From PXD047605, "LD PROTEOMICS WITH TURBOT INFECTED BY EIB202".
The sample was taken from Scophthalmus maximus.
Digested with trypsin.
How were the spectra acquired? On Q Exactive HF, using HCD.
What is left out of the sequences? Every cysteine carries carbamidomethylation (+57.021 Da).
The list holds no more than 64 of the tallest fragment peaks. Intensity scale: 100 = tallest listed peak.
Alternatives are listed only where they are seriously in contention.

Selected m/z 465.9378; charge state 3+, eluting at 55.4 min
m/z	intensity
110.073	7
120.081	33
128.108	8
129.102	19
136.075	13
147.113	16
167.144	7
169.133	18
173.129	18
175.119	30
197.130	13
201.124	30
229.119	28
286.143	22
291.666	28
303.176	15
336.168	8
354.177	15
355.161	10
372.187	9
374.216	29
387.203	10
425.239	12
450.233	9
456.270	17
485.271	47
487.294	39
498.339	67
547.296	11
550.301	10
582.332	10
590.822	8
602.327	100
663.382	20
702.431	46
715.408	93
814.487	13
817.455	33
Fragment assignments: 175.12 [y1], 303.18 [y2], 374.22 [y3], 487.29 [y4], 602.33 [y5], 715.41 [y6], 814.49 [y7], 456.27 [y8++], 372.19 [b4], 485.27 [b5], 582.33 [b6], 354.18 [b4-H2O], 355.16 [b4-NH3], 663.38 [b7-H2O], 169.13 [int. PV-CO], 197.13 [int. PV], 201.12 [int. LD-CO], 229.12 [int. LD], 425.24 [int. PVLD]
Peptide candidates:
1. QAATIPVLDLAQR (confidence 99%)
Modified residues: none
Molecular formula: C61H106N18O19
Order not fixed by the main ion series: Q1-T4